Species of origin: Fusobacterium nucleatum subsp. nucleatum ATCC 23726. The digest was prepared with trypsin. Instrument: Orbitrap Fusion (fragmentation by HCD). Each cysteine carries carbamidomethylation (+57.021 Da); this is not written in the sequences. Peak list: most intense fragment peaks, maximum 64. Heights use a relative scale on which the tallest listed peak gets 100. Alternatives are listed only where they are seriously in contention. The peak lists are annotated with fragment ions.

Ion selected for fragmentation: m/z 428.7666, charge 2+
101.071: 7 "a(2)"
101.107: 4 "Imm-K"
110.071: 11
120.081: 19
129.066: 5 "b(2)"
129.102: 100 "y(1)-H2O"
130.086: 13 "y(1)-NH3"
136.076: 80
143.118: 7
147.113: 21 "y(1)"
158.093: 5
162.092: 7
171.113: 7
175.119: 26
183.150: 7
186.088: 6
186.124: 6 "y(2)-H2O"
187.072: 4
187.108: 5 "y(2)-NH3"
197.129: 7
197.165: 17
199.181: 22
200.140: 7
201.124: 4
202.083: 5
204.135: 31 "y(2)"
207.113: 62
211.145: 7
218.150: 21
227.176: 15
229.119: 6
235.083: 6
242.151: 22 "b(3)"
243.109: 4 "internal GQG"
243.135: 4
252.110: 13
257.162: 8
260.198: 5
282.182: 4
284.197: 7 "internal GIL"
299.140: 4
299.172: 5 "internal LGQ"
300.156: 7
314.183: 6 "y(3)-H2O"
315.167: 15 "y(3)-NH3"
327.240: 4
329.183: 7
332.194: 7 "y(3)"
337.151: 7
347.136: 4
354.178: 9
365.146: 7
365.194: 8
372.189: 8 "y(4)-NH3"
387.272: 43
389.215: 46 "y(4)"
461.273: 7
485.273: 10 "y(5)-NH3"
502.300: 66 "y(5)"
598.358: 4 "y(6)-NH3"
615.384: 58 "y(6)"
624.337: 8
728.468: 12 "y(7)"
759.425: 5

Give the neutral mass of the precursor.
With 1.00728 as the proton mass, (m/z − 1.00728) × 2 = 855.519 Da.

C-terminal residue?
K, that is, lysine.

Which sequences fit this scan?
1. AGILLGQGK, probability 99%

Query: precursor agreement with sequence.
The calculated value is m/z 428.7662, and the resulting error is +1.0 ppm.

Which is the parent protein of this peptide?
Glycerol-3-phosphate dehydrogenase [NAD(P)+] (gpsA, Q8RF18), residues 259 to 267.

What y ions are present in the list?
y1, y2, y3, y4, y5, y6 and y7.

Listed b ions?
b2 and b3.